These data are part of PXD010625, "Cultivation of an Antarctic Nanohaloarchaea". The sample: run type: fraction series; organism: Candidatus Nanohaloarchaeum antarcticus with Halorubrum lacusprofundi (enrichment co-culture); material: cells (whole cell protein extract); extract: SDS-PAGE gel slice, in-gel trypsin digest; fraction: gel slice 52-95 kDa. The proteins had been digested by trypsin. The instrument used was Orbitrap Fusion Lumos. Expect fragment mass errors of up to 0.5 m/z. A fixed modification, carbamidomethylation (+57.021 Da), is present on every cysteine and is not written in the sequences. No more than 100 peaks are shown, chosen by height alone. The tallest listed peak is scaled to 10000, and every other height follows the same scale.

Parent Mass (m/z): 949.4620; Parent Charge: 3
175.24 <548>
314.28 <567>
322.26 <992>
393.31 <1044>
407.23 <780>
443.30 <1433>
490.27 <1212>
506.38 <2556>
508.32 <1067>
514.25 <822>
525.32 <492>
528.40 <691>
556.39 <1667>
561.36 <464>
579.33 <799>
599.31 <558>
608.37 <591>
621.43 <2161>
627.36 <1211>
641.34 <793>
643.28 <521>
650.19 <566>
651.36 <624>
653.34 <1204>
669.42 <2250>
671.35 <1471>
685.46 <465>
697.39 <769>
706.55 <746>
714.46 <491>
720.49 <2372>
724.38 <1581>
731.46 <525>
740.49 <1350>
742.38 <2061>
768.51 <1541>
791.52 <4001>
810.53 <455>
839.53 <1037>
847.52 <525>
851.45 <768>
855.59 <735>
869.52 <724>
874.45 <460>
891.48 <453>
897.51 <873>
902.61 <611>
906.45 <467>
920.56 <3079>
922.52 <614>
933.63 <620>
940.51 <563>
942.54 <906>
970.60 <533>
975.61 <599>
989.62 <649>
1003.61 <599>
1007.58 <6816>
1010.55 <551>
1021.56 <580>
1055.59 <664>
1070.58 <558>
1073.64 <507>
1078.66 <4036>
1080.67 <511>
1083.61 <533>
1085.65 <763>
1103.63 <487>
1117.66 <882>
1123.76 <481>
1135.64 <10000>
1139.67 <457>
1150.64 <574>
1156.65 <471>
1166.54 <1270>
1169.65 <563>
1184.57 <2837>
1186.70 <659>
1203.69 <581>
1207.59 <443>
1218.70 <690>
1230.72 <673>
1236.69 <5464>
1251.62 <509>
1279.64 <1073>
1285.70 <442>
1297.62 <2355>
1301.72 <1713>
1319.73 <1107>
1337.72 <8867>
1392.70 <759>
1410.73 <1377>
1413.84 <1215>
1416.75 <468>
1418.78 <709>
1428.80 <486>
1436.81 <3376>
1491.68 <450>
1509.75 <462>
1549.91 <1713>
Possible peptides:
* YDQTYAPTDEILVTTGASEAVDLAFR | 99%
Formula: C126H192N30O45
Error: -0.6 ppm
Cleavages seen: 22 of 25
Precursor neutral mass: 2845.364 Da
Order not shown by the fragments: Y1-Q3, D9-E10
Labelled peaks:
175.24 y1+
322.26 y2+
393.31 y3+
407.23 b3+
490.27 b4-H2O+
506.38 y4+
508.32 b4+
621.43 y5+
653.34 b5-H2O+
669.42 y13++
671.35 b5+
720.49 y6+
724.38 b6-H2O+
742.38 b6+
791.52 y7+
839.53 b7+
847.52 b15-H2O++
902.61 y8-H2O+
920.56 y8+
922.52 b8-H2O+
940.51 b8+
989.62 y9-H2O+
1007.58 y9+
1078.66 y10+
1117.66 y11-H2O+
1135.64 y11+
1166.54 b10-H2O+
1184.57 b10+
1236.69 y12+
1279.64 b11-H2O+
1297.62 b11+
1319.73 y13-H2O+
1337.72 y13+
1392.70 b12-H2O+
1410.73 b12+
1418.78 y14-H2O+
1436.81 y14+
1509.75 b13+
1549.91 y15+